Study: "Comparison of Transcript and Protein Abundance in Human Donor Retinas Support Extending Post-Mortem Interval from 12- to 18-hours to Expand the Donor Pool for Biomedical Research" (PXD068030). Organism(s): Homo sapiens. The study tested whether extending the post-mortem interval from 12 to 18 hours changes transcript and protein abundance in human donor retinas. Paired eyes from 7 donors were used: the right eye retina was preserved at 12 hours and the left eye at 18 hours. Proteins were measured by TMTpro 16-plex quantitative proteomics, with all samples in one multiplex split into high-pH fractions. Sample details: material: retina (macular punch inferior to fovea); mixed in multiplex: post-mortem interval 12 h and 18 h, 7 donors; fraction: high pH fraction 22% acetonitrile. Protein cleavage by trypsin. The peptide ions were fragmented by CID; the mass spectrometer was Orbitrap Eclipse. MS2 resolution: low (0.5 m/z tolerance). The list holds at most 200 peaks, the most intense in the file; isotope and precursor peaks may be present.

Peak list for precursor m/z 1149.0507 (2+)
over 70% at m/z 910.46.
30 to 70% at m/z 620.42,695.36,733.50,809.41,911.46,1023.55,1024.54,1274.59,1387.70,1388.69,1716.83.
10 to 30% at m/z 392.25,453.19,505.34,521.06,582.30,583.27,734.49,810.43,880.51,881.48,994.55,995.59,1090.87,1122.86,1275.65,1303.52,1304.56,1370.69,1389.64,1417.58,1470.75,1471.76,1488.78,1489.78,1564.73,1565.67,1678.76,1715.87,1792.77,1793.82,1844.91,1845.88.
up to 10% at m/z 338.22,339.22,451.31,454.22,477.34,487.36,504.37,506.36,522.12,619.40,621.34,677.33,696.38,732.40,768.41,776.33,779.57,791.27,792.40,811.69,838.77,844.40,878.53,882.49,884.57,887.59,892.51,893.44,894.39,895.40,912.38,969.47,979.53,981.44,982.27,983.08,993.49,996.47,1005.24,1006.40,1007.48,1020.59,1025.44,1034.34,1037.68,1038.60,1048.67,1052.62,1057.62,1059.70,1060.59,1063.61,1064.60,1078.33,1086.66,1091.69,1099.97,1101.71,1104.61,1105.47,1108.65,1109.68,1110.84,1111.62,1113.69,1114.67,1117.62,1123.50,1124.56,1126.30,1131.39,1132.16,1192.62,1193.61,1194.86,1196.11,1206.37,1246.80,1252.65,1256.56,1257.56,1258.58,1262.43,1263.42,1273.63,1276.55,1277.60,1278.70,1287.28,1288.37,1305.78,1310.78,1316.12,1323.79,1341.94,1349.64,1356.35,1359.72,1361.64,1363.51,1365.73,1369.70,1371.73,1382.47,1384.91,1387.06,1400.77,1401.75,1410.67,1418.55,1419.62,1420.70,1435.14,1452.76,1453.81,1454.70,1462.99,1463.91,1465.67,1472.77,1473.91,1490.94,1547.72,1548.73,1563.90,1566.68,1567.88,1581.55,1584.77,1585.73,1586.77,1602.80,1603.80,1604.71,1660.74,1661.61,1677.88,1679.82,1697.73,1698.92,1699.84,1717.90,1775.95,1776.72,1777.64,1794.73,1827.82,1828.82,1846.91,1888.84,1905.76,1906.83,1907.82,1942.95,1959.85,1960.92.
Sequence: (tmtpro)-SLDLFNC(triox)EITNLEDYR (0.90)
Calculated monoisotopic mass: 2296.0854 Da | Explained intensity: 65%
Interpreted peaks: y7 at 910.46 | y7 isotope at 911.46 | y6 at 809.41 | y8 at 1023.55 | b4 at 733.50 | b9 isotope at 1388.69 | b9 at 1387.70 | y8 isotope at 1024.54 | b3 at 620.42 | b8 at 1274.59 | b12 isotope at 1716.83 | y5 at 695.36 | b5 at 880.51 | b6 at 994.55 | b12 at 1715.87 | b8 isotope at 1275.65 | y6 isotope at 810.43 | b2 at 505.34 | y4 at 582.30 | y12 at 1564.73 | b5 isotope at 881.48 | b4 isotope at 734.49 | y3 at 453.19 | b10-17 at 1471.76 | b10 at 1488.78 | b13 isotope at 1845.88 | b13 at 1844.91 | b9-17 at 1370.69 | y10 at 1303.52 | b6 isotope at 995.59 | b10-18 at 1470.75 | y11 at 1417.58 | y14 at 1792.77 | b10 isotope at 1489.78 | b1 at 392.25 | y7-17 at 893.44 | b9-18 at 1369.70 | y13 at 1677.88 | b11-17 at 1585.73 | y2 at 338.22 | b8-18 at 1256.56 | y11 isotope at 1418.55 | y5 isotope at 696.38 | b9-17 isotope at 1371.73 | b3 isotope at 621.34 | b11-18 at 1584.77 | b11 at 1602.80 | b10-17 isotope at 1472.77 | b2 isotope at 506.36 | y6-17 at 792.40 | b11 isotope at 1603.80 | b12-17 isotope at 1699.84 | b12-17 at 1698.92 | b2-18 at 487.36 | y7-17 isotope at 894.39 | y3 isotope at 454.22 | y13-17 at 1660.74 | a7 at 1117.62 | b14-17 at 1942.95 | b11-17 isotope at 1586.77 | a2 at 477.34 | y5-18 at 677.33 | y15-17 at 1888.84 | b14 at 1959.85 | y13-17 isotope at 1661.61